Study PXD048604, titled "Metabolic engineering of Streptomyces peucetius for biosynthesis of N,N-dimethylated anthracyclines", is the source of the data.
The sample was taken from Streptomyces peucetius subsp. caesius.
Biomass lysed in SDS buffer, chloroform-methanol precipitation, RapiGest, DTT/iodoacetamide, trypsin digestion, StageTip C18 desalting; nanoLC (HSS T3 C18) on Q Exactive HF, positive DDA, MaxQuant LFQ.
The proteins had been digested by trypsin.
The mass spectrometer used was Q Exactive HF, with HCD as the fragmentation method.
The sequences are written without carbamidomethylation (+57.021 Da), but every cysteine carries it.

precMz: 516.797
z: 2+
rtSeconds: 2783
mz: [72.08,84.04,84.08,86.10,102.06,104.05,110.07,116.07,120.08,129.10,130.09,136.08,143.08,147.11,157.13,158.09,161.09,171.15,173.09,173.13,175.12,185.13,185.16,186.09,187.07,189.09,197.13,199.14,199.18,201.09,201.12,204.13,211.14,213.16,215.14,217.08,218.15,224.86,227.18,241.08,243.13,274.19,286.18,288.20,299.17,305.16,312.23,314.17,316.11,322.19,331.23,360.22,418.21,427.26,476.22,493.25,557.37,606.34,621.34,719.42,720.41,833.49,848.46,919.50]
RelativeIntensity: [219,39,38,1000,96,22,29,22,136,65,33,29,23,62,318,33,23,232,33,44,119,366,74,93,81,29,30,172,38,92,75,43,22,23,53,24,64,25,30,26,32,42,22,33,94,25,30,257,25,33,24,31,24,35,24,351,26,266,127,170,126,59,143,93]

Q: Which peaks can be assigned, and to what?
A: {"y1 +R": 175.12, "y2 +F": 322.19, "y4 +GN": 493.25, "y5 +I": 606.34, "y6 +L": 719.42, "y7 +E": 848.46, "y8 +A": 919.50, "b2 +IA": 185.13, "b3 +E": 314.17, "b4 +L": 427.26, "y1-NH3": 158.09, "y2-NH3": 305.16, "y4-NH3": 476.22, "a2": 157.13, "a3": 286.18, "int(AE-CO)": 173.09, "int(AE)": 201.09, "int(EL-CO)": 215.14, "int(LI)": 227.18, "int(EL)": 243.13, "immonium E-H2O": 84.04, "immonium L/I": 86.10, "immonium E": 102.06, "immonium F": 120.08}

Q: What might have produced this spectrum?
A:
1. IAELIGNFR [99%]
Apparently also in the isolation window: VVIVGGFGVGK/2 at m/z 516.32, with y1 147.11, b2 199.14, y2 204.13, b3 312.23, y4 360.22, y7 621.34, y9 833.49